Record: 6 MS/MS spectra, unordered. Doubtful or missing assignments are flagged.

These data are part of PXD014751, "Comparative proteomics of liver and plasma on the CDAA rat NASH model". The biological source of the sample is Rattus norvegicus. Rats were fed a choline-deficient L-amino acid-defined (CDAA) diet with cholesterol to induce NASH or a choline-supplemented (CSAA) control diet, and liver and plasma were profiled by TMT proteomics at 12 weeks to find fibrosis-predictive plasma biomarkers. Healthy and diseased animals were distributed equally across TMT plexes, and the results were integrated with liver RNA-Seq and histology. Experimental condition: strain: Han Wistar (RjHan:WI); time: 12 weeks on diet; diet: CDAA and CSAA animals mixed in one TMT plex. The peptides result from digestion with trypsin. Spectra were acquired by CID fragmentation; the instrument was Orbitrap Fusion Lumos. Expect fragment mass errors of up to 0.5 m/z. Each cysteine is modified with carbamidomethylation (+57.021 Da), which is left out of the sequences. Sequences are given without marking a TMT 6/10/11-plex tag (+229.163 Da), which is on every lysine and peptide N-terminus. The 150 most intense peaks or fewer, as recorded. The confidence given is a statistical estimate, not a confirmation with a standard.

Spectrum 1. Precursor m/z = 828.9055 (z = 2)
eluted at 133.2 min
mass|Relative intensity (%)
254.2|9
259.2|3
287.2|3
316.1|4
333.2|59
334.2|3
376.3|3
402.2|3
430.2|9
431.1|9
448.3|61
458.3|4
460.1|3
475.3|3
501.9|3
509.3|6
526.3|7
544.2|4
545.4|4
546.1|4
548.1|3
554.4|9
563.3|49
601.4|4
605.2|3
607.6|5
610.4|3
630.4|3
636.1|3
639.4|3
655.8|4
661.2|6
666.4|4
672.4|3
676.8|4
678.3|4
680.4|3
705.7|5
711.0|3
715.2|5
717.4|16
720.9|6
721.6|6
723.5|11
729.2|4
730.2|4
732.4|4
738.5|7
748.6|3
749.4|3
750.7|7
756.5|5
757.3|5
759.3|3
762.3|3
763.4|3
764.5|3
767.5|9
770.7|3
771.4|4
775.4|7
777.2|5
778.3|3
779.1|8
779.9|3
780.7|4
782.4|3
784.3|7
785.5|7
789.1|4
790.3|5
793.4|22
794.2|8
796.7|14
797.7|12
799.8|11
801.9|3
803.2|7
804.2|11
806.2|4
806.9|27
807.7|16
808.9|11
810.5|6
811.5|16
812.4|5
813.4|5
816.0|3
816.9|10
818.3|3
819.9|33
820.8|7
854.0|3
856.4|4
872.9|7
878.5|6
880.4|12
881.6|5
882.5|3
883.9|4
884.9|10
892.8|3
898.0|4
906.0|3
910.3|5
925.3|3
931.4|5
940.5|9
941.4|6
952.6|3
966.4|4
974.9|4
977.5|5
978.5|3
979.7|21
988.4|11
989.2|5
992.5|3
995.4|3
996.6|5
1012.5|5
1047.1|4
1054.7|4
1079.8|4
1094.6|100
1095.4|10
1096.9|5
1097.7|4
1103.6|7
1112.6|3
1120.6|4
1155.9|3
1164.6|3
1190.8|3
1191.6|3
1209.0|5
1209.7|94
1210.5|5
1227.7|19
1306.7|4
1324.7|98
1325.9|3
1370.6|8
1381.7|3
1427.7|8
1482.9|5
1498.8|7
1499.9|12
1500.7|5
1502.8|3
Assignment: GPGLYYVDDN(deam)GTR, probability 0.99
Mods: deamidation on N10 | Precursor mass error: -1.8 ppm | Backbone bonds with an ion: 9 of 12 | Source protein: Proteasome subunit beta type-8 (Psmb8, P28064) | Order taken from the database: P2-L4, T12-R13
Fragment ions: y3 +GTR (333.2); y4 +N(deam) (448.3); y5 +D (563.3); y6 +D (678.3); y8 +YV (940.5); y9 +Y (1103.6); y12 +PGL (1370.6); b1 +G (287.2); b4 +PGL (554.4); b5 +Y (717.4); b6 +Y (880.4); b8 +VD (1094.6); b9 +D (1209.7); b10 +N(deam) (1324.7); b11 +G (1381.7); y4-H2O (430.2); y4-NH3 (431.1); y7-H2O (759.3); b9-H2O (1191.6); prec-H2O 2+ (819.9); b6 M+1 (881.6); y8 M+1 (941.4); b8 M+1 (1095.4); b9 M+1 (1210.5); b10 M+1 (1325.9)

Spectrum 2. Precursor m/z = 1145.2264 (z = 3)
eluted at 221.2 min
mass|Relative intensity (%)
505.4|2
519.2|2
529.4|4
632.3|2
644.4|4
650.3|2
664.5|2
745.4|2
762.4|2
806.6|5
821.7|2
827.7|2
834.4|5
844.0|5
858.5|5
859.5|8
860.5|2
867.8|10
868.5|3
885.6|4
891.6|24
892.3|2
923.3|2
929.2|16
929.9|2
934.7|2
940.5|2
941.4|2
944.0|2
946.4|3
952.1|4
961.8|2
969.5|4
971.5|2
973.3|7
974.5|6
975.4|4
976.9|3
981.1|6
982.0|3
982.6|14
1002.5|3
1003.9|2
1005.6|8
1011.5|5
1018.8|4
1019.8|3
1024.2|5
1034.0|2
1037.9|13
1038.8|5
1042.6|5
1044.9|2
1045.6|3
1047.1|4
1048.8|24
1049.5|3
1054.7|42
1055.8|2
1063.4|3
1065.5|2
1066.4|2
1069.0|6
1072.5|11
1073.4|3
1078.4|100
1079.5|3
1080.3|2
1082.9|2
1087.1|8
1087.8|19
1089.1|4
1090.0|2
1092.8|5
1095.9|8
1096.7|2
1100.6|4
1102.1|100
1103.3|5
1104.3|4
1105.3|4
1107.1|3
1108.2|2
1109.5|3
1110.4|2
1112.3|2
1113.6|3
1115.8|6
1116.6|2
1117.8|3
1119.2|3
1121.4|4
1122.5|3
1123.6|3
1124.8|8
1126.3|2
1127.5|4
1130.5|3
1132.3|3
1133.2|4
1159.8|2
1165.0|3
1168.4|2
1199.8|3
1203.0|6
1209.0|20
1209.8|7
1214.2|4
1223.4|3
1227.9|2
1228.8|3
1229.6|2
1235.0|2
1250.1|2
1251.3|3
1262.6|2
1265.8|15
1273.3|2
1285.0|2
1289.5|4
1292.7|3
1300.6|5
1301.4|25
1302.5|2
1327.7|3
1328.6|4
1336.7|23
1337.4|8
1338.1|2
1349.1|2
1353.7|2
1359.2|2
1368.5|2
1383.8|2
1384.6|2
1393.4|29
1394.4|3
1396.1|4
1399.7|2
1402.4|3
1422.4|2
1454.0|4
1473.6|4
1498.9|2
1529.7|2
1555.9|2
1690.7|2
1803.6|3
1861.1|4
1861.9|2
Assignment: LADDVDLEQVANETHGHVGADLAALCSEAAL, probability 0.85
Mods: only the fixed ones | Precursor mass error: -2.8 ppm | Backbone bonds with an ion: 12 of 30 | Source protein: Transitional endoplasmic reticulum ATPase (Vcp, P46462) | Peptide ends: one end was not made by the enzyme | Order taken from the database: L1-D3, V5-D6, Q9-V10, A11-H17, V18-D21, L22-A23, S27-L31
Fragment ions: y8 (834.4); b3 +LAD (529.4); b4 +D (644.4); b6 +VD (858.5); b7 +L (971.5); b8 +E (1100.6); b10 +QV (1327.7); b17 2+ (1037.9); b21 2+ (1209.0); b23 3+ +LA (867.8); b24 3+ +A (891.6); b25 3+ +L (929.2); b26 3+ +C (982.6); a8 (1072.5)

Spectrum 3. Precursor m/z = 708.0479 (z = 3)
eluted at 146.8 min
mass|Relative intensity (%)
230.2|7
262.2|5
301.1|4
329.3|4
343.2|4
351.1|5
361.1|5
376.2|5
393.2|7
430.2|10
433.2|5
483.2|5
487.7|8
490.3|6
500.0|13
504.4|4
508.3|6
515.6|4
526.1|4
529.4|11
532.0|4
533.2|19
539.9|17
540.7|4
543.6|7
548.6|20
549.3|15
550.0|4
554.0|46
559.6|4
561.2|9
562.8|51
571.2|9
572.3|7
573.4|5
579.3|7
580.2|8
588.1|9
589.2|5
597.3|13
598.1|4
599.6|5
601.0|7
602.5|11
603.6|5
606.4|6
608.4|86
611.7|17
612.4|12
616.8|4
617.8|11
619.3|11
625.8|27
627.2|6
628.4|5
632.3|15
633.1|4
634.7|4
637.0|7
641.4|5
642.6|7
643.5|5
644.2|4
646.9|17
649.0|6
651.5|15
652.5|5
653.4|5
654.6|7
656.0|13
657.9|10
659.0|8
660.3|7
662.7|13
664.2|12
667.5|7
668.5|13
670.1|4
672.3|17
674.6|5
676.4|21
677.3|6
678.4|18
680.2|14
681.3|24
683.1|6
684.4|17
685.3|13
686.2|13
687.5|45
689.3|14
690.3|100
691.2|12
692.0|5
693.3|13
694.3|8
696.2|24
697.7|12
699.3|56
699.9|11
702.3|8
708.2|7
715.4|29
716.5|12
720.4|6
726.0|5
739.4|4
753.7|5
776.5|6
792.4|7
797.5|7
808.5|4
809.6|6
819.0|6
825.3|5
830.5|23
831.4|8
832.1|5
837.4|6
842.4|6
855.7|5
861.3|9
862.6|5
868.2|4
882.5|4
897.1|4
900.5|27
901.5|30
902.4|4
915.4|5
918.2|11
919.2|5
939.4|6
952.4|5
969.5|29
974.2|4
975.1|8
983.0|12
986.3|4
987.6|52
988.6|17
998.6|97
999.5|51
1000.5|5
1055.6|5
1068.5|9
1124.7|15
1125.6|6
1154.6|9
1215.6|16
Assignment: VLELSESHPAN(deam)GEQILR, probability 0.85
Mods: deamidation on N11 | Precursor mass error: -2.4 ppm | Backbone bonds with an ion: 12 of 16 | Order taken from the database: L2-L4, G12-E13, L16-R17
Fragment ions: y4 (529.4); y6 +GE (715.4); y7 +N(deam) (830.5); y8 +A (901.5); y9 +P (998.6); y9 2+ (500.0); y12 2+ +ESH (676.4); b1 +V (329.3); b4 +LEL (684.4); b6 +SE (900.5); b7 +S (987.6); b8 +H (1124.7); b8 2+ (562.8); b10 2+ +PA (646.9); b14 2+ (861.3); b15 2+ +I (918.2); y5-NH3 (641.4); b6-H2O (882.5); b7-H2O (969.5); b8-H2O 2+ (554.0); b9 2+ or y11 2+ (611.7); y6 M+1 (716.5); y7 M+1 (831.4); y8 M+1 (902.4); b7 M+1 (988.6); y9 M+1 (999.5); b8 M+1 (1125.6)

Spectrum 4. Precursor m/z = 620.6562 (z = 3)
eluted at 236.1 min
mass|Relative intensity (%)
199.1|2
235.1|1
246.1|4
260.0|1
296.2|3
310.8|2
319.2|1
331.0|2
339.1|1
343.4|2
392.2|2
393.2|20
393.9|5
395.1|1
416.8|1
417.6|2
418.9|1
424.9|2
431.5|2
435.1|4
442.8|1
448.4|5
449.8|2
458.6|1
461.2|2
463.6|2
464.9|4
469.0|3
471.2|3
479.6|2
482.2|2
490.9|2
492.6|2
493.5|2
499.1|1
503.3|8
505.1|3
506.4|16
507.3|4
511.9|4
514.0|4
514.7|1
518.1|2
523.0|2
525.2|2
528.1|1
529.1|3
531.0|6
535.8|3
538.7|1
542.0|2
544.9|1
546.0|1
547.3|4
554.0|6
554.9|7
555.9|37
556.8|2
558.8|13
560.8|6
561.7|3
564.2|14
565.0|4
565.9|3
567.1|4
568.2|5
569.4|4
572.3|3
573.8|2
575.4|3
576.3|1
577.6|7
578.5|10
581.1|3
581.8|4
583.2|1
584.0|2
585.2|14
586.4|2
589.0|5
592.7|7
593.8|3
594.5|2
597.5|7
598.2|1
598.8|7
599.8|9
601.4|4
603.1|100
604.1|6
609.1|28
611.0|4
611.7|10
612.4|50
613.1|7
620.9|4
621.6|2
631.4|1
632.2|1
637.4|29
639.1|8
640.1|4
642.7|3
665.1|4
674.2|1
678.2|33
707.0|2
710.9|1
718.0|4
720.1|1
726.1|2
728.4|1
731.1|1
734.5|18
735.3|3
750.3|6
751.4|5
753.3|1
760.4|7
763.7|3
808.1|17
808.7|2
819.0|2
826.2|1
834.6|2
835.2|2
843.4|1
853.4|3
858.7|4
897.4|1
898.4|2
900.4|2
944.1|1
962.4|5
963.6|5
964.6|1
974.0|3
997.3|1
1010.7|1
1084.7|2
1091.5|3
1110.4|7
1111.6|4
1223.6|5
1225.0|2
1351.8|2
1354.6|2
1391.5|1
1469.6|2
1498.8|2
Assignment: LYRSM(ox)TLLN(deam)TMDR, probability 0.40
Fragment ions: y5 (637.4); y10 2+ (599.8); y11 2+ +R (678.2); b1 +L (343.4); b2 +Y (506.4); b7 2+ (555.9); b8 +L (1223.6); b8 2+ (612.4); b2 M+1 (507.3)

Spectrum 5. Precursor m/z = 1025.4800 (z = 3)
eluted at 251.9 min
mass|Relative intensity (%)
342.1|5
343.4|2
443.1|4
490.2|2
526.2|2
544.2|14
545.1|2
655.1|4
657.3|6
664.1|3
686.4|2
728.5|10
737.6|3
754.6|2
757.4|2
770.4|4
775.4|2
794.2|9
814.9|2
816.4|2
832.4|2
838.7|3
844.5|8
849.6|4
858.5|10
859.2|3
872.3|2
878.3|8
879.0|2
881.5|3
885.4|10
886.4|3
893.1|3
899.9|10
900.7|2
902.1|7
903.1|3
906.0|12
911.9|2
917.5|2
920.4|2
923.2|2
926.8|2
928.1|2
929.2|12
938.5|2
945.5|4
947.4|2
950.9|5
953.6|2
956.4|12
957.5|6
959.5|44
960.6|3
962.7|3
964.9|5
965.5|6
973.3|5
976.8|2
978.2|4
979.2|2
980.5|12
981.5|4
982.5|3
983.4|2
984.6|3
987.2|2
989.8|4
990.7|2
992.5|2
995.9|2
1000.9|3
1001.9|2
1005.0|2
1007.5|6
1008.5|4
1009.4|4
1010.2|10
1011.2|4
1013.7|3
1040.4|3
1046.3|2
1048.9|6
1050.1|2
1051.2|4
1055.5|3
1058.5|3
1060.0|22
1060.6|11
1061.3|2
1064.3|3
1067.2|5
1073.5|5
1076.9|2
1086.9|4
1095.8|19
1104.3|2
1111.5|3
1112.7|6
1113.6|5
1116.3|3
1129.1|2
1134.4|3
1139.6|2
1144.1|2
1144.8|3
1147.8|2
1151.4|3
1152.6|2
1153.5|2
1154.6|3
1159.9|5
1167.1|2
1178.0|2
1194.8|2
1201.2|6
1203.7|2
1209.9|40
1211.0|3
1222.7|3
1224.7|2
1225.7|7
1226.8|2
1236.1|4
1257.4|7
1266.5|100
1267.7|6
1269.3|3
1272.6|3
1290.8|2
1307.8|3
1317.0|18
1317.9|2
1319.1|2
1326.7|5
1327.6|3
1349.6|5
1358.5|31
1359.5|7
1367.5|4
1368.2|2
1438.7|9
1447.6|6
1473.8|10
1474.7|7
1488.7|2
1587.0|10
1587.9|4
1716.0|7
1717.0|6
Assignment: LFCSGSVSSATFLESCGVADLITTCY, probability 0.99
Mods: only the fixed ones | Precursor mass error: -3.4 ppm | Backbone bonds with an ion: 18 of 25 | Source protein: Glycerol-3-phosphate dehydrogenase [NAD(+)], cytoplasmic (Gpd1, O35077) | Peptide ends: one end was not made by the enzyme | Order taken from the database: L1-F2, C3-S6, C16-G17, C25-Y26
Fragment ions: y2 +CY (342.1); y3 +T (443.1); y4 +T (544.2); y5 +I (657.3); y6 +L (770.4); y7 +D (885.4); y8 +A (956.4); y9 +V (1055.5); y11 +CG (1272.6); y13 +ES (1488.7); b2 +LF (490.2); b6 (881.5); b7 +V (980.5); b9 +SS (1154.6); b10 +A (1225.7); b11 +T (1326.7); b12 +F (1473.8); b13 +L (1587.0); b13 2+ (794.2); b14 +E (1716.0); b14 2+ (858.5); b17 2+ +SCG (1010.2); b18 2+ +V (1060.0); b19 2+ +A (1095.8); b21 2+ +DL (1209.9); b22 2+ +I (1266.5); b23 2+ +T (1317.0); y8-H2O (938.5); b24-H2O 2+ (1358.5); b25-H2O 2+ or b25-NH3 2+ (1438.7); y4 M+1 (545.1); y7 M+1 (886.4); y8 M+1 (957.5); b7 M+1 (981.5); b10 M+1 (1226.8); b11 M+1 (1327.6); b12 M+1 (1474.7); b13 M+1 (1587.9); b14 M+1 (1717.0)

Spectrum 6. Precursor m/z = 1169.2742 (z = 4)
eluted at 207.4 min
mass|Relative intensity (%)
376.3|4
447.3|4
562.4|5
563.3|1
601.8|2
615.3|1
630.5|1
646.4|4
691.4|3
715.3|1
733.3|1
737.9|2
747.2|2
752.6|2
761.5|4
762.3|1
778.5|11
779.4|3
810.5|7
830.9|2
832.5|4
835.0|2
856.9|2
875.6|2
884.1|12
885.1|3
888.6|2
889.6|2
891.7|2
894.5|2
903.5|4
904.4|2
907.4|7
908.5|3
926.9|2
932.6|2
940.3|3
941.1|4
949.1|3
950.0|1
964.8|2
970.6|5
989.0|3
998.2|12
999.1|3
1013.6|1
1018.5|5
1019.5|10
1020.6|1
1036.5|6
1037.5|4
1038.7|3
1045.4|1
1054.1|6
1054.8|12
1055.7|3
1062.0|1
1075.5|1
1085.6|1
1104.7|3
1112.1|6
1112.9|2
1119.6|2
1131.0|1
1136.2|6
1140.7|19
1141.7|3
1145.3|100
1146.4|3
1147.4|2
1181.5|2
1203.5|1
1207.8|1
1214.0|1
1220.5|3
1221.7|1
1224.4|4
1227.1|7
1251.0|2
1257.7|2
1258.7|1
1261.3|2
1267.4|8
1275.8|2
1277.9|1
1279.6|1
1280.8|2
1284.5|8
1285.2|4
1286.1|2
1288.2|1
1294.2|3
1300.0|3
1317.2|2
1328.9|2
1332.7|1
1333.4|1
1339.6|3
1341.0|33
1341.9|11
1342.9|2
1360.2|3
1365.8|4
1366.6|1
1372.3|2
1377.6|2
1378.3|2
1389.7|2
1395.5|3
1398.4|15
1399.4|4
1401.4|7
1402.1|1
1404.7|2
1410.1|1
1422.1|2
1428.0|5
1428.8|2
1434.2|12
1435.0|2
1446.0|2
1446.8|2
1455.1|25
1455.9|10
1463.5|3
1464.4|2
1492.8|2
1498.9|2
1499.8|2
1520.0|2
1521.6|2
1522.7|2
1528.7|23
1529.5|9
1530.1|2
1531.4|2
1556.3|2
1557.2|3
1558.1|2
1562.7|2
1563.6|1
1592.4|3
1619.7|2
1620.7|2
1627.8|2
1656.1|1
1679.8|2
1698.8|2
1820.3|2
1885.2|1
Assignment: YGPVSVADTTGSGAADAKDDDDIDLFGS(ph)DDEEESEDAK, probability 0.95
Mods: phosphorylation on S28 | Precursor mass error: -2.6 ppm | Backbone bonds with an ion: 17 of 37 | Source protein: Elongation factor 1-beta (Eef1b2, A6IPG1) | Order taken from the database: Y1-V4, S5-V6, D8-T10, G11-D16, A17-I23, G27-S28, D29-E31
Fragment ions: y1 +K (376.3); y2 +A (447.3); y3 +D (562.4); y4 +E (691.4); y5 +S (778.5); y6 +E (907.4); y7 +E (1036.5); y10 +DDE (1395.5); y12 +GS(ph) (1619.7); y13 2+ +F (884.1); y15 2+ +DL (998.2); y22 2+ (1498.9); b4 (646.4); b6 +SV (832.5); b7 +A (903.5); b10 +DTT (1220.5); b23 2+ (1341.0); b24 2+ +D (1398.4); b25 2+ +L (1455.1); b26 2+ +F (1528.7); y7-NH3 (1019.5); y12-H3PO4 (1521.6); y13-H3PO4 2+ (835.0); y15-H3PO4 2+ (949.1); y20 2+ or b22 2+ (1284.5); y3 M+1 (563.3); y5 M+1 (779.4); b7 M+1 (904.4); y6 M+1 (908.5); y7-NH3 M+1 (1020.6); y7 M+1 (1037.5); b10 M+1 (1221.7); y12-H3PO4 M+1 (1522.7); y12 M+1 (1620.7)